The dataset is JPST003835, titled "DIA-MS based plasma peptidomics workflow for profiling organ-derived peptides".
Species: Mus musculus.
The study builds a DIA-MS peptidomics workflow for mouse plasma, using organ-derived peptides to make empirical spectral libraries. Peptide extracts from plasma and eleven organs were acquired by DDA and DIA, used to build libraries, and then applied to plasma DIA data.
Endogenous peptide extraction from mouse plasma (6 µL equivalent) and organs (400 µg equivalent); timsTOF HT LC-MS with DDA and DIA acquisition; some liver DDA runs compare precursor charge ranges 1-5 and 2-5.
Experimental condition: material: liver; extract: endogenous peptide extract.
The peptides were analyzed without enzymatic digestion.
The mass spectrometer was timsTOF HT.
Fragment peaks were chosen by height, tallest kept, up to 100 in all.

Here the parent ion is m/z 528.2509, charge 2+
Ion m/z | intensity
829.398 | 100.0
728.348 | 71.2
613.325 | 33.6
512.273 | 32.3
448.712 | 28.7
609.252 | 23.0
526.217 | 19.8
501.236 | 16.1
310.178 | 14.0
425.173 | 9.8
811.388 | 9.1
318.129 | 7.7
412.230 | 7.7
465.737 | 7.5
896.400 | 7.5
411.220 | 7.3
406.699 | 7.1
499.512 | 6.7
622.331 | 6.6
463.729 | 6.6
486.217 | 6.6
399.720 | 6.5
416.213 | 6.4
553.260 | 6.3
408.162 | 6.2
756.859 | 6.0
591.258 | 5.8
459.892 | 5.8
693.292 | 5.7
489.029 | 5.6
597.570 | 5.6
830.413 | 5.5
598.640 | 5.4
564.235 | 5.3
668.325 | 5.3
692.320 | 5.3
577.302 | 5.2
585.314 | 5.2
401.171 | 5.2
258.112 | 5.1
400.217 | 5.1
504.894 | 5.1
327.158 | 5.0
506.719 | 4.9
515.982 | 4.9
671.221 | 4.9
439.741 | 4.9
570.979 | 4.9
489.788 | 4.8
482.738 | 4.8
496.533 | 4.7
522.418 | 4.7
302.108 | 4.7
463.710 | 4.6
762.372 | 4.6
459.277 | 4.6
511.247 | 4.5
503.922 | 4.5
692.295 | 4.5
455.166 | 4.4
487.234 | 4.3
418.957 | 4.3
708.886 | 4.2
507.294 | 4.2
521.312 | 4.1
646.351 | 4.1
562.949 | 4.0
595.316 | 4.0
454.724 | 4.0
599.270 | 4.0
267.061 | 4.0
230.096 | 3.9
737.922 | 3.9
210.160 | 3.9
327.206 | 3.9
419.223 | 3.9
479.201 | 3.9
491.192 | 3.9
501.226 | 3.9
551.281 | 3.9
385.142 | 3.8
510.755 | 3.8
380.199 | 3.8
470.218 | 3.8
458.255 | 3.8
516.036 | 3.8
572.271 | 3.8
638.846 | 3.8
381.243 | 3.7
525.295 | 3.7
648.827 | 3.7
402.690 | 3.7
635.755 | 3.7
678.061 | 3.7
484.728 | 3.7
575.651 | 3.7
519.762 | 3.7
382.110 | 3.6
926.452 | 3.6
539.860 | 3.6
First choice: EPTDTTTYK - 99%
Formula: C45H70N10O19 | Precursor error: +5.1 ppm | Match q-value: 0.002 | Organism: Mus musculus | Neutral mass: 1054.487 Da
Peak labels:
829.398 → y7
728.348 → y6
613.325 → y5
512.273 → y4
526.217 → b5-H2O
310.178 → y2
425.173 → b4-H2O
811.388 → y7-H2O
318.129 → TDT internal
411.220 → y3
463.729 → y8 2+
595.316 → y5-H2O
454.724 → y8-H2O 2+
926.452 → y8